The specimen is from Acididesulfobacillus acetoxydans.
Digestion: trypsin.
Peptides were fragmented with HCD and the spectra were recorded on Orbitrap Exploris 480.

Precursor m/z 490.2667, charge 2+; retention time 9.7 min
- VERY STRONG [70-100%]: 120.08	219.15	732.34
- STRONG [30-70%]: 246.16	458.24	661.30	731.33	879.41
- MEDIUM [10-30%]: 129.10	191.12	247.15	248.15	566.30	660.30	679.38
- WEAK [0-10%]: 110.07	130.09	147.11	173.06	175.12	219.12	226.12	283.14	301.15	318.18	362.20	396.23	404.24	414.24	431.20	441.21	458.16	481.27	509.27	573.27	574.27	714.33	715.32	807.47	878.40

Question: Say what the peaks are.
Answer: 120.08 [immonium F], 129.10 [y1-H2O], 566.30 [y6], 679.38 [y7], 404.24 [y8²⁺], 414.24 [b4], 396.23 [b4-H2O], 147.11 [y1], 283.14 [b3-H2O], 509.27 [y5], 362.20 [y4], 301.15 [b3], 130.09 [y1-NH3], 173.06 [b2], 807.47 [y8], 481.27 [precursor-H2O²⁺]

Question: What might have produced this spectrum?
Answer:
1. GDKLGFGSAK, probability 0.99
Looks chimeric with: VFASDPDAR, charge 2, m/z 489.24; its peaks: 175.12 [y1], 246.16 [y2], 318.18 [b3], 458.24 [y4], 573.27 [y5], 660.30 [y6], 731.33 [y7], 878.40 [y8]